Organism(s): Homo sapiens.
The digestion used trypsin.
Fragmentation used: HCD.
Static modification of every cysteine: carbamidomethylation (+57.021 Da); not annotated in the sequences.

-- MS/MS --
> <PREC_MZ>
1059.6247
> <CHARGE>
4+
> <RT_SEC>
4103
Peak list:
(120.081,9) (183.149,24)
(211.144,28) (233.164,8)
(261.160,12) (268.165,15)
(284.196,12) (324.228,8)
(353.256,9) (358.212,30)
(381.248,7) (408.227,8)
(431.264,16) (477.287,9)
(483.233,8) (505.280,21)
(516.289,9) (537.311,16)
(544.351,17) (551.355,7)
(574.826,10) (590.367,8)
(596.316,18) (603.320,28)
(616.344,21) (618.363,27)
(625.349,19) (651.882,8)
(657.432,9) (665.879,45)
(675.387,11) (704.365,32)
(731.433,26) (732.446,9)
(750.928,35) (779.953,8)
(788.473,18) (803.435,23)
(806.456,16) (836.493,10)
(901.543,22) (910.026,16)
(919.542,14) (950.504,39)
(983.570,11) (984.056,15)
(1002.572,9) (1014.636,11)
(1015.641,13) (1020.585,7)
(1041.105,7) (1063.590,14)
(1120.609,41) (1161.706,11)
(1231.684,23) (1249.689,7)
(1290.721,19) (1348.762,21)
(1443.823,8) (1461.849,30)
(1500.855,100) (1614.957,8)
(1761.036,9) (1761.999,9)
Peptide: LPAWQPILTAGTVLPIFFIIGLIFIPIGIGIFVTSNNIR
ID confidence: probable, 90%
Close rivals: none
Theoretical neutral mass: 4234.4690 Da | Protein match: Cell cycle control protein 50A (TMEM30A, Q9NV96) | Location: 38-76 | Order taken from the database: L1-P2, A3-Q5, P6-I7, A10-T12, P15-I25, P26-I27, G28-I29, N36-R39
Peak labels: 120.08 is imm. F, 183.15 is a2, 211.14 is b2, 233.16 is internal IF-CO, 261.16 is internal IF, 268.17 is internal PIG, 284.20 is internal IIG, 324.23 is internal PIL, 358.21 is internal PIF, 381.25 is internal IPIG, 408.23 is internal IFF, 431.26 is internal FIIG, 483.23 is internal PAWQ, 505.28 is internal PIFF, 516.29 is y4, 551.36 is internal PIGIGI, 596.32 is b5, 603.32 is y5, 618.36 is internal PIFFI, 704.37 is y6, 750.93 is y14++, 803.44 is y7, 806.46 is b7, 919.54 is b8, 950.50 is y8, 1002.57 is b9-H2O, 1020.59 is b9, 1063.59 is y9, 1120.61 is y10, 1231.68 is b12-H2O, 1249.69 is b12, 1290.72 is y12, 1348.76 is b13, 1443.82 is b14-H2O, 1461.85 is b14, 1500.86 is y14